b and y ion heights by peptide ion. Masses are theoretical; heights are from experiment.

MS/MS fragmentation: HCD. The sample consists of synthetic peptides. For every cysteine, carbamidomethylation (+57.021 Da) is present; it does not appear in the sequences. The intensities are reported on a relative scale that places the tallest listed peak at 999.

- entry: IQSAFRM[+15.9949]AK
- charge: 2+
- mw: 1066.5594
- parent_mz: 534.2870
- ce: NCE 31
'147.113' '89' y1; '218.150' '17' y2
'242.150' '441' b2; '329.182' '81' b3
'365.185' '19' y3; '413.716' '99' y7²⁺
'477.745' '416' y8²⁺; '668.355' '93' y5
'739.392' '182' y6; '826.424' '999' y7
'921.461' '71' b8; '954.483' '157' y8
END

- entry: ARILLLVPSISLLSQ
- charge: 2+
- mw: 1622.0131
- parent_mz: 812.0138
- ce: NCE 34
'147.076' '392' y1; '228.146' '29' b2
'234.108' '583' y2; '341.230' '15' b3
'347.193' '64' y3; '390.279' '53' b7²⁺
'438.805' '18' b8²⁺; '454.314' '41' b4
'460.277' '15' y4; '482.321' '13' b9²⁺
'538.863' '5' b10²⁺; '547.309' '8' y5
'567.398' '106' b5; '582.379' '34' b11²⁺
'660.393' '3' y6; '680.482' '388' b6
'779.550' '999' b7; '844.477' '58' y8
'876.603' '5' b8; '943.546' '6' y9
'963.635' '86' b9; '1076.719' '58' b10
'1163.751' '138' b11; '1276.835' '143' b12
'1389.919' '103' b13; '1476.951' '34' b14
END

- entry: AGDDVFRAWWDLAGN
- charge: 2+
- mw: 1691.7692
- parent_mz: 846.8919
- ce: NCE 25
'129.066' '32' b2; '133.061' '95' y1
'190.082' '60' y2; '244.093' '186' b3
'261.119' '252' y3; '359.120' '138' b4
'374.203' '111' y4; '458.188' '123' b5
'489.230' '90' y5; '509.741' '27' b9²⁺
'602.780' '105' b10²⁺; '605.257' '51' b6
'660.294' '999' b11²⁺; '675.310' '163' y6
'716.836' '634' b12²⁺; '752.354' '330' b13²⁺
'761.358' '173' b7; '780.865' '143' b14²⁺
'832.395' '224' b8; '861.389' '28' y7
'1018.474' '610' b9; '1088.527' '56' y9
'1204.553' '432' b10; '1235.596' '108' y10
'1319.580' '501' b11; '1432.664' '374' b12
'1503.702' '60' b13
END

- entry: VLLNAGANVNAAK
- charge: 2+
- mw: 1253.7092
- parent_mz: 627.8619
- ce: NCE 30
'147.113' '73' y1; '213.160' '999' b2
'218.150' '57' y2; '289.187' '102' y3
'326.244' '121' b3; '403.230' '163' y4
'440.287' '62' b4; '465.244' '13' y10²⁺
'502.298' '68' y5; '511.324' '77' b5
'521.786' '66' y11²⁺; '616.341' '166' y6
'687.378' '142' y7; '744.400' '789' y8
'815.437' '503' y9; '929.480' '708' y10
'1042.564' '465' y11; '1155.648' '21' y12
END

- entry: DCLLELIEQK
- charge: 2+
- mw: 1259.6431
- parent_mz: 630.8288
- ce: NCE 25
'147.113' '85' y1; '275.171' '127' y2
'276.065' '966' b2; '389.149' '777' b3
'404.214' '310' y3; '436.758' '4' y7²⁺
'493.300' '19' y8²⁺; '502.233' '237' b4
'517.298' '298' y4; '573.315' '50' y9²⁺
'630.382' '361' y5; '631.276' '160' b5
'744.360' '190' b6; '759.425' '875' y6
'857.444' '90' b7; '872.509' '999' y7
'985.593' '675' y8; '986.486' '26' b8
'1114.545' '10' b9
END

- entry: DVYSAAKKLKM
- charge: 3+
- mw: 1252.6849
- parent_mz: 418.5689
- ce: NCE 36
'150.058' '358' y1; '215.103' '451' b2
'260.170' '7' y4²⁺; '278.153' '336' y2
'324.217' '49' y5²⁺; '359.736' '162' y6²⁺
'378.166' '9' b3; '391.237' '87' y3
'395.254' '450' y7²⁺; '438.770' '991' y8²⁺
'519.332' '152' y4; '520.302' '999' y9²⁺
'569.836' '14' y10²⁺; '647.427' '126' y5
'718.464' '155' y6; '789.502' '184' y7
'876.534' '175' y8
END

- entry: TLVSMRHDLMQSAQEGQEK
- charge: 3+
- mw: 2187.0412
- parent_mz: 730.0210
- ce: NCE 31
'147.113' '349' y1; '215.139' '849' b2
'276.155' '168' y2; '314.207' '80' b3
'461.235' '523' y4; '470.737' '585' b8²⁺
'527.279' '417' b9²⁺; '590.278' '220' y5
'592.799' '115' b10²⁺; '656.829' '208' b11²⁺
'688.381' '73' b6; '700.345' '85' b12²⁺
'718.337' '256' y6; '789.374' '203' y7
'799.893' '87' b14²⁺; '828.892' '145' y14²⁺
'864.414' '82' b15²⁺; '876.406' '516' y8
'894.412' '115' y15²⁺; '937.928' '514' y16²⁺
'940.467' '222' b8; '956.954' '68' b17²⁺
'987.462' '999' y17²⁺; '1004.464' '198' y9
'1053.551' '111' b9; '1135.505' '153' y10
'1184.591' '118' b10; '1248.589' '74' y11
END

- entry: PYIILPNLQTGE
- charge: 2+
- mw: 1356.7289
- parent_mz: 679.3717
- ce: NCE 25
'148.060' '169' y1; '205.082' '221' y2
'261.123' '316' b2; '306.130' '383' y3
'374.207' '607' b3; '434.188' '130' y4
'487.292' '742' b4; '547.272' '54' y5
'600.376' '733' b5; '661.315' '22' y6
'697.428' '37' b6; '758.368' '999' y7
'811.471' '142' b7; '871.452' '191' y8
'924.555' '128' b8; '984.536' '22' y9
'1052.614' '182' b9; '1097.620' '4' y10
'1153.662' '59' b10; '1210.683' '19' b11
END

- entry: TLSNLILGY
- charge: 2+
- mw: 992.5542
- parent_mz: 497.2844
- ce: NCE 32
'182.081' '999' y1; '215.139' '103' b2
'239.103' '815' y2; '416.214' '178' b4
'529.298' '363' b5; '642.382' '144' b6
END

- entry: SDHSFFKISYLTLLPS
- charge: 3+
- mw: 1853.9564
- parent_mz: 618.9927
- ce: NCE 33
'106.050' '2' y1; '203.103' '999' y2
'316.187' '21' y3; '340.125' '51' b3
'425.198' '3' b7²⁺; '427.157' '38' b4
'481.740' '16' b8²⁺; '525.256' '7' b9²⁺
'574.226' '39' b5; '606.788' '30' b10²⁺
'663.330' '40' b11²⁺; '713.854' '60' b12²⁺
'721.294' '63' b6; '770.396' '37' b13²⁺
'849.389' '28' b7; '962.473' '50' b8
'1049.505' '12' b9; '1212.568' '9' b10
'1325.652' '16' b11; '1426.700' '11' b12
'1539.784' '6' b13
END

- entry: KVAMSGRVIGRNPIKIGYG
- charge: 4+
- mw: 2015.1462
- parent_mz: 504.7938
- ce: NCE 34
'228.171' '32' b2; '239.103' '120' y2
'259.144' '2' b5²⁺; '296.124' '36' y3
'299.208' '13' b3; '365.705' '6' b7²⁺
'374.224' '16' y7²⁺; '385.897' '7' b11³⁺
'409.208' '17' y4; '415.239' '3' b8²⁺
'423.912' '10' b12³⁺; '493.957' '12' b14³⁺
'529.642' '25' y15³⁺; '536.656' '11' b15³⁺
'537.303' '32' y5; '537.806' '10' y10²⁺
'573.323' '88' y16³⁺; '578.343' '17' b11²⁺
'593.358' '15' b17³⁺; '594.348' '20' y11²⁺
'597.002' '999' y17³⁺; '630.024' '795' y18³⁺
'635.364' '23' b12²⁺; '643.883' '15' y12²⁺
'740.432' '86' b14²⁺; '747.440' '50' y7
'793.960' '14' y15²⁺; '804.480' '12' b15²⁺
'859.480' '14' y16²⁺; '861.483' '5' y8
'894.999' '14' y17²⁺
END